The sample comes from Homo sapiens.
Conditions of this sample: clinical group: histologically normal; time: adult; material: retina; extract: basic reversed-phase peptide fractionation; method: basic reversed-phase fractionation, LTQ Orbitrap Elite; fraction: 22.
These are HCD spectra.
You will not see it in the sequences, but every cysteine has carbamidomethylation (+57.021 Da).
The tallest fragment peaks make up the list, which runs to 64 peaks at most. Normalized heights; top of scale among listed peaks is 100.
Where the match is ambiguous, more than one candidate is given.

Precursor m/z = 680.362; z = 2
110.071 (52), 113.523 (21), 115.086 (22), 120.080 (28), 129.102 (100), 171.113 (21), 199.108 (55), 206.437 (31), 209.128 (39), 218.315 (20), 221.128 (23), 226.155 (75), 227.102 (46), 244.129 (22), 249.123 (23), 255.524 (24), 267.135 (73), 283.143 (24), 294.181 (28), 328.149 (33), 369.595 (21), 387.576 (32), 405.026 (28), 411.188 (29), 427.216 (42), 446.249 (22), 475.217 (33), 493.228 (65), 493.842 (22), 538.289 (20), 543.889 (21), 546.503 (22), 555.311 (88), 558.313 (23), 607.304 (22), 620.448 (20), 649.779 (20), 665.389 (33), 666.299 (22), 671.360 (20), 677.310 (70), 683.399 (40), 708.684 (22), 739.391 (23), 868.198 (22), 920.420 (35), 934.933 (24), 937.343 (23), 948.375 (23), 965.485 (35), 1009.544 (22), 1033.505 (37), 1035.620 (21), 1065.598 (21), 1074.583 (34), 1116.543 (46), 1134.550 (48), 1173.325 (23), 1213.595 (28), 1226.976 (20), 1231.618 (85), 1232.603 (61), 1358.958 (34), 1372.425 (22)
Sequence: KPTLDKPSPETF [high]
Molecular formula: C62H98N14O20 | Explained intensity: 53% | Backbone bonds with an ion: 8 of 11 | From protein: Very-long-chain 3-oxoacyl-CoA reductase (HSD17B12, Q53GQ0) | Protein positions: 244-255
Explained peaks: 120.080 immonium F, 171.113 internal PT-CO, 199.108 internal PT, 209.128 b2-NH3, 226.155 b2, 227.102 internal PE, 244.129 internal DK, 249.123 y2-H2O, 267.135 y2, 328.149 internal PET, 411.188 internal PSPE, 427.216 internal PTLD, 475.217 y4-H2O, 493.228 y4, 538.289 b5-NH3, 555.311 b5, 607.304 y11-H2O++, 665.389 b6-H2O, 671.360 prec-H2O++, 677.310 y6, 683.399 b6, 920.420 y8, 1033.505 y9, 1116.543 y10-H2O, 1134.550 y10, 1213.595 y11-H2O, 1231.618 y11